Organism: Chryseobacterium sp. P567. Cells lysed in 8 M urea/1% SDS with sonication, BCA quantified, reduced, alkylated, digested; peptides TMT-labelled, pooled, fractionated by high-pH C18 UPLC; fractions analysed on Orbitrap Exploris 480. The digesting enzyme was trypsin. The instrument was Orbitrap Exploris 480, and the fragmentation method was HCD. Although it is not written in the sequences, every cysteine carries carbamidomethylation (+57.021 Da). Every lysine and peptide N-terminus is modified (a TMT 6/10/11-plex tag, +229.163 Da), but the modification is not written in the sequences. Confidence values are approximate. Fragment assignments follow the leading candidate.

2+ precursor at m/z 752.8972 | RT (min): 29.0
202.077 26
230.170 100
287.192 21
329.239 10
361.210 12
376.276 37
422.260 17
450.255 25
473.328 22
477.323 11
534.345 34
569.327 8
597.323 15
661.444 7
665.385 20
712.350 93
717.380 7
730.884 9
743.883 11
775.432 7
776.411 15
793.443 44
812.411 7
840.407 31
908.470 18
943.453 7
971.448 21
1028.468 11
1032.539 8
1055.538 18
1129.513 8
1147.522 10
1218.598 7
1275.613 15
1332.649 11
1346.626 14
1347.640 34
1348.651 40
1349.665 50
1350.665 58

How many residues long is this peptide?
9 amino acid residues.

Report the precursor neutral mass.
The calculation (m/z − 1.00728) × 2 returns 1503.780 Da.

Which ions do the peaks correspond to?
230.170 is tag ion, 287.192 is b1, 376.276 is y1, 422.260 is a2, 450.255 is b2, 477.323 is y2, 534.345 is y3, 569.327 is a3, 597.323 is b3, 665.385 is y4, 712.350 is b4, 775.432 is y5-H2O, 776.411 is y5-NH3, 793.443 is y5, 812.411 is a5, 840.407 is b5, 908.470 is y6, 943.453 is a6, 971.448 is b6, 1028.468 is b7, 1055.538 is y7, 1129.513 is b8, 1218.598 is y8

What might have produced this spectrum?
GYFDQMGTK
Confidence in the match: 99%
Could also be: none

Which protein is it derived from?
Uncharacterized protein (EG352_10865, A0A1Z3W414, Chryseobacterium indologenes), residues 106 to 114; it is shared, with other genes numbering 1.